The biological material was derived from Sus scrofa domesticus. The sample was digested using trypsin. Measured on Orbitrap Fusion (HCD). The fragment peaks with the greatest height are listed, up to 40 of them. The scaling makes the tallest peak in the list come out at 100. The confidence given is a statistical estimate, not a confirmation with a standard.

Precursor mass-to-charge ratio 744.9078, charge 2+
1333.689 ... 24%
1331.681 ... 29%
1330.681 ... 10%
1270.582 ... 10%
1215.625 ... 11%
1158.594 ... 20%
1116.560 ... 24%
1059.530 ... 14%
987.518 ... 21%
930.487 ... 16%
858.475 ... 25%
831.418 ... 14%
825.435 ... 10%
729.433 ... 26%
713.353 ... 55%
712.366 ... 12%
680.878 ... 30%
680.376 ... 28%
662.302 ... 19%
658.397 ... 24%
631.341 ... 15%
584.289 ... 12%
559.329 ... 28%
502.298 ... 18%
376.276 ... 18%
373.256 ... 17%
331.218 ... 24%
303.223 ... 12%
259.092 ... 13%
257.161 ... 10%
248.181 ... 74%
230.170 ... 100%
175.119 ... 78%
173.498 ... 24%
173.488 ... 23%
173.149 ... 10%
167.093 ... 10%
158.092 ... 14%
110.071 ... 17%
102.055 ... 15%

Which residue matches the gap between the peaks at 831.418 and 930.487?
For a gap of 99.069, the match is valine (V), with residue mass 99.068.

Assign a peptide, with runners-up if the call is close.
[+229.1629]-TVEVAEEEVVR
ID confidence: almost certain

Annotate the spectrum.
175.119  y1
373.256  y3
502.298  y4
631.341  y5
831.418  y7
930.487  y8
1059.530  y9
1158.594  y10
331.218  b1
559.329  b3
658.397  b4
729.433  b5
858.475  b6
987.518  b7
1116.560  b8
1215.625  b9
158.092  y1-NH3
257.161  y2-NH3
303.223  a1
259.092  internal-EE
102.055  imm(E)
230.170  tag ion

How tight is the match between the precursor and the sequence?
A theoretical m/z of 744.9090 puts the error at -1.6 ppm.

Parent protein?
Metadherin (A0A8D0T7B9), residues 132 to 142 (shared; other genes: 12).

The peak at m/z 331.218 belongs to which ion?
The peak at m/z 331.218 is b1: the first residue (T), charge 1+.

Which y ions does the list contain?
y1, y3, y4, y5, y7, y8, y9 and y10.